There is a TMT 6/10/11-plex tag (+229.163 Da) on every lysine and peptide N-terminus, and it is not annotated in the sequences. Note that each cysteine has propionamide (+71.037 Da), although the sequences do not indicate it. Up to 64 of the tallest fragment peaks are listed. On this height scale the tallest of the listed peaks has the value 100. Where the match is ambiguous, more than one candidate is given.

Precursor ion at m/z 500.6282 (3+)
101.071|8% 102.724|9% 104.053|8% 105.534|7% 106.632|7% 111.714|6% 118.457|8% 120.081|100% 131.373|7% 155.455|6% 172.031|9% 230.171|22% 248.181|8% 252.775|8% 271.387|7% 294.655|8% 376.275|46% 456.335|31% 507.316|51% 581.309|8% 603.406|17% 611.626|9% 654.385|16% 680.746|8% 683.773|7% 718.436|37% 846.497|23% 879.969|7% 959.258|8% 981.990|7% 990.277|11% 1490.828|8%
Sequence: LLFDQFMK (almost certain, 99%)
Calculated mass: 1498.8624 Da | Mass error: +0.3 ppm | Matched intensity: 69% | Protein match: Acyl-coenzyme A thioesterase THEM4 (Them4, Q3UUI3) | Taxon: Mus musculus | Neutral mass: 1498.863 Da
Peak labels:
376.275 → y1
507.316 → y2
654.385 → y3
456.335 → b2
603.406 → b3
718.436 → b4
846.497 → b5
101.071 → Imm-Q
104.053 → Imm-M
120.081 → Imm-F
230.171 → cleaved tag

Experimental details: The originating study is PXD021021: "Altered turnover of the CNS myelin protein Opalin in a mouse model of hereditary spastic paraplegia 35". Source organism: Mus musculus. The proteins were cleaved with trypsin. Source instrument: LTQ Orbitrap Velos. Where isotope peaks gave a fragment's charge, it was converted to its singly charged m/z.